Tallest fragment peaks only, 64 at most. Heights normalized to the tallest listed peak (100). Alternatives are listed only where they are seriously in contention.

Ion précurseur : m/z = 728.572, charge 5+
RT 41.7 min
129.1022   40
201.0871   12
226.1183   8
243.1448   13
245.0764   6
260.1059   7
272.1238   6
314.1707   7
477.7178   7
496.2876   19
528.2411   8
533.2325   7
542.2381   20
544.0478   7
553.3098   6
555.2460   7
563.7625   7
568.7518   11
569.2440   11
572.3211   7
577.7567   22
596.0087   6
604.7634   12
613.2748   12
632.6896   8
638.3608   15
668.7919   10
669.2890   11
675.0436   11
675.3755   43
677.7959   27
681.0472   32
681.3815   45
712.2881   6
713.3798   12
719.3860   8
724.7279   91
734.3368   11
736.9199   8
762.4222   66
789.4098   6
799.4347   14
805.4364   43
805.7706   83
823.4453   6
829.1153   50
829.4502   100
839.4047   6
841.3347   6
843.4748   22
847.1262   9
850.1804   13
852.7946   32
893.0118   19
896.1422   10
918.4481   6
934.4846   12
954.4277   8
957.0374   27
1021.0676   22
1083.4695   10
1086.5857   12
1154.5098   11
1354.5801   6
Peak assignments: int(EA) at 201.0871; b2-NH3 at 226.1183; b2 at 243.1448; int(DE) at 245.0764; int(MQ) at 260.1059; int(EAA) at 272.1238; int(AEL) at 314.1707; b10^2+ at 477.7178; b5 at 496.2876; b11-H2O^2+ at 533.2325; b11^2+ at 542.2381; b6 at 553.3098; b12-H2O^2+ at 568.7518; b12-NH3^2+ at 569.2440; b12^2+ at 577.7567; b13-NH3^2+ at 604.7634; b13^2+ at 613.2748; y16^3+ at 638.3608; b14-H2O^2+ at 668.7919; b14-NH3^2+ at 669.2890; b14^2+ at 677.7959; y17^3+ at 681.0472; y17^3+ iso1 at 681.3815; y18^3+ at 724.7279; b15^2+ at 734.3368; y12^2+ at 736.9199; y19^3+ at 762.4222; y6 at 789.4098; y20^3+ at 805.4364; y20^3+ iso1 at 805.7706; y21^3+ at 829.1153; y21^3+ iso1 at 829.4502; b9 at 839.4047; y14^2+ at 843.4748; y22^3+ at 852.7946; y15^2+ at 893.0118; y7 at 918.4481; b10 at 954.4277; y16^2+ at 957.0374; y17^2+ at 1021.0676; b11 at 1083.4695; y18^2+ at 1086.5857; b12 at 1154.5098; b14 at 1354.5801
Putative IDs:
1. KNPGVGNGDDEAAELMQQVNVLKLTVEDLEKER (99%)
Calculated mass: 3637.8258 Da
Share of listed intensity explained: 80%
Observed mass: 3637.824 Da
Order not shown by the fragments: K1-N2, P3-V5, N7-D9, N20-V21, L22-V26, D28-R33

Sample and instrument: The sample was obtained from Homo sapiens. Sample details: clinical group: histologically normal; time: fetal; material: ovary; extract: basic reversed-phase peptide fractionation; method: basic reversed-phase fractionation, LTQ Orbitrap Velos; fraction: 21. The proteins were cleaved with trypsin. Precursor fragmentation: HCD.